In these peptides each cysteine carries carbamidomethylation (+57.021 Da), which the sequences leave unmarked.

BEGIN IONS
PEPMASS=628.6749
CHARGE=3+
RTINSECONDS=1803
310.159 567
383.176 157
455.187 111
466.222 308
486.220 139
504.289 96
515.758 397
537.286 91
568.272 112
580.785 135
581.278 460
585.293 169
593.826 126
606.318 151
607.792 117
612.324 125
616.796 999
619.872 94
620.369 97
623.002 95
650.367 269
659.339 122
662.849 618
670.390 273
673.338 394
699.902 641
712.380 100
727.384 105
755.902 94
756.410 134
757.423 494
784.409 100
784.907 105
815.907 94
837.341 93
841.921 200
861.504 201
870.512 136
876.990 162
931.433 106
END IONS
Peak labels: 537.286 = y(9)++ | 593.826 = y(10)++ +L | 650.367 = y(11)++ +I | 699.902 = y(12)++ +V | 876.990 = y(13)++ +K[+226.0776] | 486.220 = b(2) +MK[+226.0776] | 585.293 = b(3) +V | 606.318 = b(8)++ | 727.384 = b(10)++ +IE | 784.409 = b(11)++ +N | 568.272 = b(3)-NH3 | 623.002 = precursor-NH3+++ | 784.907 = b(11)++ isotope
Suggested sequence: MK[+226.0776]VILREDIENLGK [probable]
Modifications: biotinylation on K2
Elemental formula: C82H142N22O24S2
Monoisotopic mass: 1883.0009 Da
Precursor mass error: +1.1 ppm
Explained intensity: 25%
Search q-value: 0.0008
Organism: Myxococcus xanthus

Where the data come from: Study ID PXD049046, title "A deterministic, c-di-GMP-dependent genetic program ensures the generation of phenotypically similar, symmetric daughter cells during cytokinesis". Source species: Myxococcus xanthus. Sample details: material: cells; treatment: biotin 100 µM and cephalexin 35 µg/ml; time: 4 h; medium: 1% CTT liquid medium; extract: streptavidin enrichment of biotinylated proteins, on-bead tryptic digest. Enzyme: trypsin. Spectra were recorded on Orbitrap Exploris 480 using HCD fragmentation.